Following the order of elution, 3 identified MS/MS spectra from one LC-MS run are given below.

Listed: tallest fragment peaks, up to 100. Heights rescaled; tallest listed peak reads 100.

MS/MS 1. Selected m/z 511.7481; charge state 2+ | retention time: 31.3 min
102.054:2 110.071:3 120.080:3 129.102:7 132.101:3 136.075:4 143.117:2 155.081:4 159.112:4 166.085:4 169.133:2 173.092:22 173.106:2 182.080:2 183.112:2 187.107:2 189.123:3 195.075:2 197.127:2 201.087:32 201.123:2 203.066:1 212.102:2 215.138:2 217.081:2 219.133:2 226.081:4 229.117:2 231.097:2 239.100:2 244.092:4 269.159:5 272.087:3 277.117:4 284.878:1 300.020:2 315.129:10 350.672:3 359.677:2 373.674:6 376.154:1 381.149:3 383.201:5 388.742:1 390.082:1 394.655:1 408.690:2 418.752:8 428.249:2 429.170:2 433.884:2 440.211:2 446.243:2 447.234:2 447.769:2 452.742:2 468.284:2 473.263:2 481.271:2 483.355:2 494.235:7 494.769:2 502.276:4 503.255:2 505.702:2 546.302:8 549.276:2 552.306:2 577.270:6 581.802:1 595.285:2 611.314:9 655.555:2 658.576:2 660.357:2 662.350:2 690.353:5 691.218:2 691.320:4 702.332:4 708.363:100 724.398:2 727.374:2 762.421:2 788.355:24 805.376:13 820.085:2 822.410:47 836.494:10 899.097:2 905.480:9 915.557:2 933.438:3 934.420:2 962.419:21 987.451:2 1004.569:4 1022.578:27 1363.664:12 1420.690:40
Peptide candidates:
#1 AENPVENHI (high)
Explained peaks: y1 +I (132.10) | y2 +H (269.16) | y3 +N (383.20) | y5 +VE (611.31) | y6 +P (708.36) | y7 +N (822.41) | b2 +AE (201.09) | b3 +N (315.13) | y4-H2O (494.24) | y6-H2O (690.35) | y7-NH3 (805.38) | y8-H2O (933.44) | y8-NH3 (934.42) | a2 (173.09) | int. PV-CO (169.13) | int. PV (197.13) | int. VE-CO (201.12) | int. NP (212.10) | int. EN-H2O (226.08) | int. VE (229.12) | int. EN (244.09) | int. ENH (381.15) | int. ENPV (440.21) | int. PVENH (577.27) | E immonium (102.05) | H immonium (110.07)

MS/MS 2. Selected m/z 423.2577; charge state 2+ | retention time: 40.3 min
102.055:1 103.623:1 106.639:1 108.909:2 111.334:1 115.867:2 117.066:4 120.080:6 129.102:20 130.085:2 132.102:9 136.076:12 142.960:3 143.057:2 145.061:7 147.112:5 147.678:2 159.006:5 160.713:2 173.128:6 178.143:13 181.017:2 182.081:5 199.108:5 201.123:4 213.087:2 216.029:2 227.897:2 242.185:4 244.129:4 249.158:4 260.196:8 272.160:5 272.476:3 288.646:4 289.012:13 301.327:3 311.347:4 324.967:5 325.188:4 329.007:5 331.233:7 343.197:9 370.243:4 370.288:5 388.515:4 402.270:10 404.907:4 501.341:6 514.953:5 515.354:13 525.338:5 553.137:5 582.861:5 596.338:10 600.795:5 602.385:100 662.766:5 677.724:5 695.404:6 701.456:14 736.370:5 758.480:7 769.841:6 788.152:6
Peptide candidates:
#1 SGVSLAALK (very high)
Explained peaks: y1 +K (147.11) | y2 +L (260.20) | y3 +A (331.23) | y4 +A (402.27) | y5 +L (515.35) | y6 +S (602.39) | y7 +V (701.46) | y8 +G (758.48) | b2 +SG (145.06) | b3 +V (244.13) | y1-H2O (129.10) | y1-NH3 (130.09) | y2-H2O (242.19) | a2 (117.07) | int. SL-CO (173.13) | int. SL (201.12) | int. SLA (272.16) | int. SLAA (343.20)

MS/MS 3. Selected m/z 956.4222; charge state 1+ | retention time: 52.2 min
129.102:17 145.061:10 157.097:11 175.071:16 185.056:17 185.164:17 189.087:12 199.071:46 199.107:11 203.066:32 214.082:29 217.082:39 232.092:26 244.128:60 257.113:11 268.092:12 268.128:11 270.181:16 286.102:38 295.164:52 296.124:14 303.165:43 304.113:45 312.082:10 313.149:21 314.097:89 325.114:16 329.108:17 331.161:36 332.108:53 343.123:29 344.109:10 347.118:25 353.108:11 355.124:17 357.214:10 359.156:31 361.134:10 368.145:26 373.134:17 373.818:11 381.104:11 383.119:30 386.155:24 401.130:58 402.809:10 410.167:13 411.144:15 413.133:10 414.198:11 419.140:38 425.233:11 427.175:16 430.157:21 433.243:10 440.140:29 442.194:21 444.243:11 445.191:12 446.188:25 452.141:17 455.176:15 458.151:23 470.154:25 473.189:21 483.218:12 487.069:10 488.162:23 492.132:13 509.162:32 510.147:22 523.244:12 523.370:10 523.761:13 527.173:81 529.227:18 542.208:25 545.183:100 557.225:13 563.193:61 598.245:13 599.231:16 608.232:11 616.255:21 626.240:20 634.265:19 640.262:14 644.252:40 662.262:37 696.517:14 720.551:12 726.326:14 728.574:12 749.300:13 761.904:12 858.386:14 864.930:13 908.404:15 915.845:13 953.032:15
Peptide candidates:
#1 DSESSGVLY (high)
Explained peaks: y2 +LY (295.16) | b2 +DS (203.07) | b3 +E (332.11) | b4 +S (419.14) | b6 +SG (563.19) | b7 +V (662.26) | y4-H2O (433.24) | b4-H2O (401.13) | b5-H2O (488.16) | b6-H2O (545.18) | b7-H2O (644.25) | a2 (175.07) | a3 (304.11) | a7 (634.27) | int. SSG-H2O (214.08) | int. SSG (232.09) | int. SGV (244.13) | int. GVL (270.18) | int. SSGV (331.16) | int. SGVL (357.21) | int. ESSG (361.13)

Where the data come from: The material is from Homo sapiens. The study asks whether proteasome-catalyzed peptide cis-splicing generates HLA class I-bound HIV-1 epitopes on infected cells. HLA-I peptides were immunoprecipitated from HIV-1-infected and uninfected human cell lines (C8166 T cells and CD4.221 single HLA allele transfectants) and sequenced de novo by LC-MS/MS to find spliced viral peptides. Sample conditions: strain: C8166; material: T cell line cells; treatment: HIV-1 IIIB infection; extract: HLA class I-bound peptides (W6/32 immunoprecipitation). No enzymatic digestion preceded the measurement of these peptides. For these measurements the instrument was Orbitrap Fusion Lumos.